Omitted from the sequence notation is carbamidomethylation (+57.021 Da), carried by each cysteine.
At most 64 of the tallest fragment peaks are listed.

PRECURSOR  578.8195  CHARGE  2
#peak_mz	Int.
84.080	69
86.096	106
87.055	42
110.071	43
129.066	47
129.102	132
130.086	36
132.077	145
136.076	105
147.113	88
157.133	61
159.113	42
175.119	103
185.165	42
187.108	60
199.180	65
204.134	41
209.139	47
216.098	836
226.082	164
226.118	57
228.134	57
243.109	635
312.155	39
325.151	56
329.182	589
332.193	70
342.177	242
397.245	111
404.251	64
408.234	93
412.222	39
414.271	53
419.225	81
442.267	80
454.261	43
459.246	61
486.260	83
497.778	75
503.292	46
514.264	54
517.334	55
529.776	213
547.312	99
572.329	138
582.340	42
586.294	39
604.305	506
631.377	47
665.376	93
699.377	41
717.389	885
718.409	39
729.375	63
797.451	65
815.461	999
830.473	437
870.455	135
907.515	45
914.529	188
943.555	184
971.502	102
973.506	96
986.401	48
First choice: NQVPSNIGSLK (99%)
Mods: none | Elemental formula: C49H85N15O17 | Calculated mass: 1155.6248 Da | Mass error: -0.3 ppm | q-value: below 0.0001 | Observed mass: 1155.624 Da
Fragment annotation: 815.461 [y8], 243.109 [b2], 342.177 [b3], 914.529 [y9], 226.082 [b2-NH3], 129.102 [y1-H2O], 86.096 [imm(L/I)], 408.234 [y8^2], 147.113 [y1], 84.080 [imm(K-NH3)], 797.451 [y8-H2O], 404.251 [y4], 325.151 [b3-NH3], 517.334 [y5], 631.377 [y6], 87.055 [a1], 412.222 [int. QVPS], 718.409 [y7], 130.086 [y1-NH3]

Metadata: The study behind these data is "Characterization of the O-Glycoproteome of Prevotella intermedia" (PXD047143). The material is from Prevotella intermedia ATCC 25611 = DSM 20706. Digestion protease: trypsin. The instrument used was Orbitrap Fusion Lumos.